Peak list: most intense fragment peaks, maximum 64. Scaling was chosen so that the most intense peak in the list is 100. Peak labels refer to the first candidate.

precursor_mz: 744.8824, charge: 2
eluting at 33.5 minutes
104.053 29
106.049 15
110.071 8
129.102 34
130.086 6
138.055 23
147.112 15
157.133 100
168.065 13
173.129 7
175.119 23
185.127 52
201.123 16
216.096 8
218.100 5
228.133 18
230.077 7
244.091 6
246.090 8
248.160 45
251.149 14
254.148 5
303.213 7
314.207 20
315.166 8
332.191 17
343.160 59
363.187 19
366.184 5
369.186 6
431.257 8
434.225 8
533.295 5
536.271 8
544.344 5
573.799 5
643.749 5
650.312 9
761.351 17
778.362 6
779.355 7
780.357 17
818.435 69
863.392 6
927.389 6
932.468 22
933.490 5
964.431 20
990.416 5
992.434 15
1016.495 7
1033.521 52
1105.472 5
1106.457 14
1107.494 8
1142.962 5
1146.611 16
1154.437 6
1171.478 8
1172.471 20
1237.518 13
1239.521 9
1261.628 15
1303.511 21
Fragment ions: 175.12 = y1 +R, 303.21 = y2 +K, 533.30 = y4 +TE, 818.44 = y7 +PTS, 932.47 = y8 +N, 1033.52 = y9 +T, 1146.61 = y10 +I, 573.80 = y10 2+, 1261.63 = y11 +D, 228.13 = b2 +IN, 343.16 = b3 +D, 1016.50 = y9-NH3, 315.17 = a3
Best candidate: INDITNPTSTEKR - 0.99
Mods: none; Calculated monoisotopic mass: 1487.7580 Da; Error: -5.2 ppm; Share of listed intensity explained: 29%; Cleavages seen: 8 of 12; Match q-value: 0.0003; Protein: Ndh1 (MEDL_9261, A0A8S3QHP6); Location: 20-32; Species: Mytilus edulis; Measured neutral mass: 1487.750 Da

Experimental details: The sample material stems from Mytilus edulis. Recorded for this sample: material: digestive gland mitochondria; extract: phosphoprotein enrichment; treatment: hypoxia-reoxygenation (10 min anoxia, 15 min reoxygenation). Digestion enzyme: trypsin. Instrument used: Q Exactive.